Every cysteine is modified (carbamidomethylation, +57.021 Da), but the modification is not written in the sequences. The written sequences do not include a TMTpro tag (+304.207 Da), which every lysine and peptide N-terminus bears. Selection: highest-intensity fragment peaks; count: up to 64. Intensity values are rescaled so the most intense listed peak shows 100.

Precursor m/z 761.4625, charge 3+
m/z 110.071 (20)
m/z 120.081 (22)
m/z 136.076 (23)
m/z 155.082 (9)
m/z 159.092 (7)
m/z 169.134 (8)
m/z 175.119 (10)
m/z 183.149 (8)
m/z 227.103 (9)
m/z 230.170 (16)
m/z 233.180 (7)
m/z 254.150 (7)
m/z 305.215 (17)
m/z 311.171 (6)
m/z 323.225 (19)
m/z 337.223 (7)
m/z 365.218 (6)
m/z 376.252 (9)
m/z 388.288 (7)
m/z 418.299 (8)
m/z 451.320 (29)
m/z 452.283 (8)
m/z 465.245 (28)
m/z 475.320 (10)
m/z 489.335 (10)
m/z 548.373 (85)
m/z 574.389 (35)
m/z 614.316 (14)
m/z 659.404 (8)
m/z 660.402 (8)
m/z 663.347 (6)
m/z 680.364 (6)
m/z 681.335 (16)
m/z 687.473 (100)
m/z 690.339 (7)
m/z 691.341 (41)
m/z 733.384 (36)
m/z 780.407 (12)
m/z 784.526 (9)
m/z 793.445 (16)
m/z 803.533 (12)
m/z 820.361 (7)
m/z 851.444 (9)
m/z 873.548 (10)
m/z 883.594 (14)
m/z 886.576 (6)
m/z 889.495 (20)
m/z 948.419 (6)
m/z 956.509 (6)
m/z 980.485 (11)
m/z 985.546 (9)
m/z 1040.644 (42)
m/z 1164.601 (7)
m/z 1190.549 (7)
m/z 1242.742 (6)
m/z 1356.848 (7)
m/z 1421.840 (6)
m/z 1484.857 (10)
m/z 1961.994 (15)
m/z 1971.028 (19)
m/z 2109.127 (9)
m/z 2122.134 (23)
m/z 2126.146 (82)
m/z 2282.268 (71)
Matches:
1) GLVLPVGGSSAPGPLQPK, confident, 98%
Formula: C92[13C]14H178N22[15N]4O28
Theoretical neutral mass: 2281.3655 Da
Precursor mass error: +0.1 ppm
Bond coverage: 9 of 17
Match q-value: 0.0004
Protein match: Mediator of RNA polymerase II transcription subunit 25 (Med25, A0A8I6AJG1)
Residues: 286-303
Taxon: Rattus norvegicus
Measured neutral mass: 2281.366 Da
Peak annotations: 254.150 internal PVG, 305.215 intact tag, 311.171 internal PVGG, 365.218 internal PGPL, 451.320 y1, 475.320 b2, 548.373 y2, 574.389 b3, 659.404 y3-NH3, 687.473 b4, 784.526 b5, 883.594 b6, 886.576 y5, 1040.644 y7, 1242.742 b11

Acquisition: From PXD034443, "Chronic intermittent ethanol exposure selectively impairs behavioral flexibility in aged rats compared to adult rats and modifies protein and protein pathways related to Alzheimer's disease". Species of origin: Rattus norvegicus. The proteins underwent trypsin digestion. Instrument | Q Exactive HF.